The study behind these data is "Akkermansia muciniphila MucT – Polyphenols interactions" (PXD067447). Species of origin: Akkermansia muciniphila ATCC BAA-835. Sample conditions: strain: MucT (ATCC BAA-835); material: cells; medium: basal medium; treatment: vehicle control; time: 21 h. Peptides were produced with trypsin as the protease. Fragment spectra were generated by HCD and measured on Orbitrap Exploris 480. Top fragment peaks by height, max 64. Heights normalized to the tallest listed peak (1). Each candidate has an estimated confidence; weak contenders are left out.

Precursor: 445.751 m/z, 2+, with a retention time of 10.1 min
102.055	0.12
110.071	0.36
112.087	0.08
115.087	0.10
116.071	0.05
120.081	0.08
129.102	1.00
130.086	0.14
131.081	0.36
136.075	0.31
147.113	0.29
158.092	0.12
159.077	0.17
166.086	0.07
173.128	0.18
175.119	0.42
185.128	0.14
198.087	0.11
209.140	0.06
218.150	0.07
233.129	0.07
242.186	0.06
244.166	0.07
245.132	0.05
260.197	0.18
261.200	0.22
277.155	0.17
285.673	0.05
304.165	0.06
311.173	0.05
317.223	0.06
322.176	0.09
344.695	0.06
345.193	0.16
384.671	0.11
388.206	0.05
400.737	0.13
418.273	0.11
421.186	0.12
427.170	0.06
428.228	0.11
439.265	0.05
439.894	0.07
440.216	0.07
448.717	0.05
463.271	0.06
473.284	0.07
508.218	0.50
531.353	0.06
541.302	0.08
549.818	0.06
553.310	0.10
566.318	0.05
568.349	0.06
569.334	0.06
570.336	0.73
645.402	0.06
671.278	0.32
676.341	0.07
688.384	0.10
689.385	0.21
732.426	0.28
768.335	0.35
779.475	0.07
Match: SASNLTVAK
ID confidence: 0.99
Molecular formula: C37H67N11O14 | Explained intensity: 26% | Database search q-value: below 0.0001 | Residues the ladder does not order: S1-A2
Identified fragments:
147.113	y1
218.150	y2
317.223	y3
418.273	y4
531.353	y5
645.402	y6
732.426	y7
159.077	b2
129.102	y1-H2O
130.086	y1-NH3
131.081	a2